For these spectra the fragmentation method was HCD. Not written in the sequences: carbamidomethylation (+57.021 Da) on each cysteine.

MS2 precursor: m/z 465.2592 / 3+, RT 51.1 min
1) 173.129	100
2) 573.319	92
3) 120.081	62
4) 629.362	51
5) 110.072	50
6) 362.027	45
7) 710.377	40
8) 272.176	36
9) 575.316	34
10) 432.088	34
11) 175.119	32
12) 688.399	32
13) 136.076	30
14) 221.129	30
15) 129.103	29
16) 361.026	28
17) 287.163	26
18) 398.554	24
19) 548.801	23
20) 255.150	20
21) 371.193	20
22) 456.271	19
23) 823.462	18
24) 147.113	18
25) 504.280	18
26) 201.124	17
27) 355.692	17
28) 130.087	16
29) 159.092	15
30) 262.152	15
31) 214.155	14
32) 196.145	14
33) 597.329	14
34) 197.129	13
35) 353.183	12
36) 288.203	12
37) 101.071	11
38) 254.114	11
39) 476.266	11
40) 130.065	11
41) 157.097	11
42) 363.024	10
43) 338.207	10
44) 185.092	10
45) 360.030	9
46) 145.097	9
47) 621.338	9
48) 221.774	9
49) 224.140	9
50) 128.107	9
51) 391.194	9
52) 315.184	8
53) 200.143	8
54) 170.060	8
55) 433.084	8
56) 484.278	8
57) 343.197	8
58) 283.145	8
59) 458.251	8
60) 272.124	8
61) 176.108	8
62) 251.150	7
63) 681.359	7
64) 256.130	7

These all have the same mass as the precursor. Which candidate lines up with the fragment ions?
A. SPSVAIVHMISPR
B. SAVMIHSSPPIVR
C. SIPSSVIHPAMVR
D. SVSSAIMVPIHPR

Chosen: C (SIPSSVIHPAMVR). In terms of matched b and y ions, the counts are 5 for A, 1 for B, 10 for C and 2 for D.

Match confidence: near certain, 99%
Marked peaks:
110.07  immonium H
173.13  a2
175.12  y1
201.12  b2
254.11  internal-PSS-H2O
272.12  internal-PSS
287.16  y5²⁺
355.69  y6²⁺
371.19  internal-PSSV
398.55  y11³⁺
458.25  y4-H2O
476.27  y4
484.28  internal-PSSVI
548.80  y10²⁺
573.32  y5
597.33  y11²⁺
621.34  internal-PSSVIH
710.38  y6
823.46  y7